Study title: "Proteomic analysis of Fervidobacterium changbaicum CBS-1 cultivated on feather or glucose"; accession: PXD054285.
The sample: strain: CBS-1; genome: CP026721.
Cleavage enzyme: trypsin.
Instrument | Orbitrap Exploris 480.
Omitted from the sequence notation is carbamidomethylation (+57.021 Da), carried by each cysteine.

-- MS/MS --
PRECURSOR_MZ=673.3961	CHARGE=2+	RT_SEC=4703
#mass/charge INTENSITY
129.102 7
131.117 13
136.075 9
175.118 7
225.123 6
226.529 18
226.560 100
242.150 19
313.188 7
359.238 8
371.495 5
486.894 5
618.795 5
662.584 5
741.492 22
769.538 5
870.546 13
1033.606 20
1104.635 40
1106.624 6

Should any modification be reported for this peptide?
None to report.

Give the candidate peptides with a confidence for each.
1) IQAYEGIVIAIR [99%]

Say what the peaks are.
1104.64: y10
741.49: y7
1033.61: y9
242.15: b2
870.55: y8
136.08: immonium Y
359.24: y3
175.12: y1
313.19: b3
225.12: b2-NH3

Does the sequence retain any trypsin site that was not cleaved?
Missed sites: 0.

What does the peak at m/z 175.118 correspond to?
The ion y1 accounts for m/z 175.118: the last residue (R), charge 1+.

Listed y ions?
y1, y3, y7, y8, y9 and y10.

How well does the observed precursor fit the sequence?
Taking 673.3955 as the calculated m/z, the error equals +0.8 ppm.